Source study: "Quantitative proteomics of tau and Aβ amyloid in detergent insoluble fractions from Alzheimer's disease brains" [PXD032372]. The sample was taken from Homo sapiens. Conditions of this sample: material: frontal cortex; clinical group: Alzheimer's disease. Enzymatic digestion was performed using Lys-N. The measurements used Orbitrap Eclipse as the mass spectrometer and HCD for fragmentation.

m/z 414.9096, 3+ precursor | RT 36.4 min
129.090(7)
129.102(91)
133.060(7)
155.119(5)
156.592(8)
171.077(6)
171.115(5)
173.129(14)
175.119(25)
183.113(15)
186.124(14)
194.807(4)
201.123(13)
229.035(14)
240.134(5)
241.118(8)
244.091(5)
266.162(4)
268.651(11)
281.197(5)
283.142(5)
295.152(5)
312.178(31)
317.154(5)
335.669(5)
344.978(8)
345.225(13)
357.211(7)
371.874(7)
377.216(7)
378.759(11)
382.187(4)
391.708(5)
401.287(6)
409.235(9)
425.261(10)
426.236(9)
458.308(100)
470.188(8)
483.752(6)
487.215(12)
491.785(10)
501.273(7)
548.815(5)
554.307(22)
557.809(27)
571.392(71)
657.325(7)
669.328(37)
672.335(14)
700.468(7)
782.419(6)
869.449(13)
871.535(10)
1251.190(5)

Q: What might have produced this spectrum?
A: KDQDGKIGLRL [near certain, 99%]

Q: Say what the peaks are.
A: 378.759 = y7²⁺, 401.287 = y3, 409.235 = parent-NH3³⁺, 458.308 = y4, 470.188 = b4-NH3, 487.215 = b4, 491.785 = y9-NH3²⁺, 548.815 = y10-H2O²⁺, 557.809 = y10²⁺, 571.392 = y5, 672.335 = b6, 871.535 = y8
Apparently also in the isolation window: KEVSM[Oxidation]DDHKLSLDELHR, charge 5, m/z 414.41; its peaks: 175.119 = y1, 312.178 = y2, 357.211 = b3, 425.261 = y3, 554.307 = y4, 669.328 = y5, 782.419 = y6, 869.449 = y7